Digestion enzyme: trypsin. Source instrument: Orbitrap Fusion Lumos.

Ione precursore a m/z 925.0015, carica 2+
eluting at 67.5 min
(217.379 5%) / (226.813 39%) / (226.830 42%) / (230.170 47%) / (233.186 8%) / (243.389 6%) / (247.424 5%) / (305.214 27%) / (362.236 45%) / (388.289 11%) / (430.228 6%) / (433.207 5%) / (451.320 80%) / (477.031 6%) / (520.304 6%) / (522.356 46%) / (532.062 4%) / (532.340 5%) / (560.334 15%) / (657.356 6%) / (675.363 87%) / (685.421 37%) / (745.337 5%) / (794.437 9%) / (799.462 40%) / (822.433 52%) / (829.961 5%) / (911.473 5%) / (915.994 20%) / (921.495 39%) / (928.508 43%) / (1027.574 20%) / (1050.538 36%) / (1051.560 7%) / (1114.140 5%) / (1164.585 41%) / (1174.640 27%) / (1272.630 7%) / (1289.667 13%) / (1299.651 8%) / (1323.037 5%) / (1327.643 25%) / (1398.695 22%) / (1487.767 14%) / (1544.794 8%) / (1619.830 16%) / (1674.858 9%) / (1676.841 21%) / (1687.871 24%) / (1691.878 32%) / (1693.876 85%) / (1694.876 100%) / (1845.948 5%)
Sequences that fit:
1) [TMTpro]-GPTDFVENYAK[TMTpro]: 99%
Modifications: a TMTpro tag on the N-terminus and a TMTpro tag on K11; Formula: C72[13C]14H131N15[15N]4O25; Precursor mass error: -1.6 ppm; Share of listed intensity explained: 59%; Bond coverage: 9 of 10; Measured neutral mass: 1847.988 Da; Order not fixed by the main ion series: P2-T3
Identified fragments:
- intact tag, 305.214
- b1, 362.236
- y1, 451.320
- y2, 522.356
- a3, 532.340
- b3, 560.334
- b4-H2O, 657.356
- b4, 675.363
- y3, 685.421
- a5, 794.437
- y4, 799.462
- b5, 822.433
- y5-NH3, 911.473
- precursor-H2O 2+, 915.994
- b6, 921.495
- y5, 928.508
- y6, 1027.574
- b7, 1050.538
- b8, 1164.585
- y7, 1174.640
- y8, 1289.667
- a9, 1299.651
- b9, 1327.643
- b10, 1398.695
- y10, 1487.767